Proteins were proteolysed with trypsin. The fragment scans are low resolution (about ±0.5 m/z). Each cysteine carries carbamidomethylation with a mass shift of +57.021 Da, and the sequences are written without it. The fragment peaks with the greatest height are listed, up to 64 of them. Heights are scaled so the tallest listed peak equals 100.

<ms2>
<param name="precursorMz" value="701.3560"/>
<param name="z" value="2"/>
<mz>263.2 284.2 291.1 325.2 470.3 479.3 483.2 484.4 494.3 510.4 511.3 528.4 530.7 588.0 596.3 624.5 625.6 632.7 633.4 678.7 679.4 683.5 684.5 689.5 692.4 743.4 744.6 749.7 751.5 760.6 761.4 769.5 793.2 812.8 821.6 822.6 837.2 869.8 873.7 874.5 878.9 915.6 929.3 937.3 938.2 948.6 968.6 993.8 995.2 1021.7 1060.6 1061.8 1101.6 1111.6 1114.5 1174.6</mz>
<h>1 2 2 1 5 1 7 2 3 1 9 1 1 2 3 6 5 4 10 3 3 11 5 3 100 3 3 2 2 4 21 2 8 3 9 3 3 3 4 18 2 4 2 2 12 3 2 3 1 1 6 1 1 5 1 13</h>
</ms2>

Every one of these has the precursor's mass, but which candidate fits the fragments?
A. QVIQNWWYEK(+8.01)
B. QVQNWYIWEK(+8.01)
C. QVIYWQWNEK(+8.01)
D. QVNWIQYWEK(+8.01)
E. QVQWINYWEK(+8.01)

QVNWIQYWEK(+8.01), option D.

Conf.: high
Identified fragments:
m/z 325.2: b3-NH3
m/z 470.3: y3
m/z 511.3: b4-NH3
m/z 588.0: y8++
m/z 624.5: b5-NH3
m/z 633.4: y4
m/z 692.4: precursor-H2O++
m/z 743.4: y5-H2O
m/z 751.5: b6-H2O
m/z 761.4: y5
m/z 874.5: y6
m/z 915.6: b7-NH3
m/z 1060.6: y7
m/z 1061.8: y7 iso1
m/z 1174.6: y8